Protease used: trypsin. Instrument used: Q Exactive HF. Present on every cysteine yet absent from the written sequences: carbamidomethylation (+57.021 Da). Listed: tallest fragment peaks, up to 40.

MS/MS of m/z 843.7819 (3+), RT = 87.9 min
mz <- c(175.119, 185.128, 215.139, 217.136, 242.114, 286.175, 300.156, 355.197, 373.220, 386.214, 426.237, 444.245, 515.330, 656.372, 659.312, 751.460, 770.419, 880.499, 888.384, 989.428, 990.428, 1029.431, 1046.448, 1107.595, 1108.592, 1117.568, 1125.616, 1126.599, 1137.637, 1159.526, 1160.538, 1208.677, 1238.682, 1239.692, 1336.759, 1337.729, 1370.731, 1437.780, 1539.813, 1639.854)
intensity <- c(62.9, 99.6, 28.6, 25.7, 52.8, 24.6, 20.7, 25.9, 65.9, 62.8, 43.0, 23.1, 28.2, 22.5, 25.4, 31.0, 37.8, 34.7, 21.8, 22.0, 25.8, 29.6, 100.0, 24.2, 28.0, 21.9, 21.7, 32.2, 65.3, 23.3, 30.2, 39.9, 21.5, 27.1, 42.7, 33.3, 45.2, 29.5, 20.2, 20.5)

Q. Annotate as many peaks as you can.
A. 175.119 y1 | 515.330 y4 | 751.460 y6 | 880.499 y7 | 1137.637 y10 | 1208.677 y11 | 1437.780 y14 | 185.128 b2 | 286.175 b3 | 444.245 b5 | 355.197 b4-H2O | 426.237 b5-H2O | 300.156 int. ALD

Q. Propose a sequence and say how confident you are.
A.
* AITSALDAFTTTGAAGSIEHVQLVR [99%]
Probable co-eluting peptide: IASWRPDVVTLMIGTNDASDGGPR [z=3] - 386.214 y4 | 659.312 y7 | 888.384 y9 | 989.428 y10 | 1046.448 y11 | 1159.526 y12 | 1238.682 b11